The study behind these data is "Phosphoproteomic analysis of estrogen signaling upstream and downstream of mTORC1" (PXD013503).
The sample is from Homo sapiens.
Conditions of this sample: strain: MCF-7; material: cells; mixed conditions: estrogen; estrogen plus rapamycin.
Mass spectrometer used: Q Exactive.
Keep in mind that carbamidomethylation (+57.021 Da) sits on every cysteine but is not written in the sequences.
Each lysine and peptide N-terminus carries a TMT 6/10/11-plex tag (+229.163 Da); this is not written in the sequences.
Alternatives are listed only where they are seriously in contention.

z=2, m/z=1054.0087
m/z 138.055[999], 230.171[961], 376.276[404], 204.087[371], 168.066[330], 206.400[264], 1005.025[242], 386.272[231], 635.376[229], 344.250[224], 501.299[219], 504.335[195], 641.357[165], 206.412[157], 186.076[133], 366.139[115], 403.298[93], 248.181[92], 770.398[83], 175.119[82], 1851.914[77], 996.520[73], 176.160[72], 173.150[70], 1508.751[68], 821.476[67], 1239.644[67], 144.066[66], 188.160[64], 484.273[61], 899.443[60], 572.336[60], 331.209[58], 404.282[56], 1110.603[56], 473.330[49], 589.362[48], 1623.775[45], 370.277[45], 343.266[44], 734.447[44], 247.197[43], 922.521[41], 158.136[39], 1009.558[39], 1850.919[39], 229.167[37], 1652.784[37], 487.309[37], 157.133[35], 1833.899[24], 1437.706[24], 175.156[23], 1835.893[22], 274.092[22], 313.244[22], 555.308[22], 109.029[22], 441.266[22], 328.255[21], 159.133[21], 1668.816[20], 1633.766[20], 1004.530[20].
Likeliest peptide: RDAS(ph)EETSTSVMQK 99%
Calculated mass: 2106.0070 Da
Error: -2.0 ppm
Intensity explained: 46%
Cleavages seen: 12 of 13
Organism: Homo sapiens
Order not shown by the fragments: S4-E5
Fragment matches:
ion	m/z
y1	376.28
y2	504.34
y3	635.38
y4	734.45
y5	821.48
y6	922.52
y7	1009.56
y8	1110.60
y9	1239.64
b1	386.27
b2	501.30
b3	572.34
y2-NH3	487.31
y11-H3PO4	1437.71
y12-H3PO4	1508.75
y13-H3PO4	1623.78
b2-NH3	484.27
b3-NH3	555.31
b4-H3PO4	641.36
b5-H3PO4	770.40
b6-H3PO4	899.44
b13-H3PO4	1633.77
precursor-H3PO4 2+	1005.03
tag ion	230.17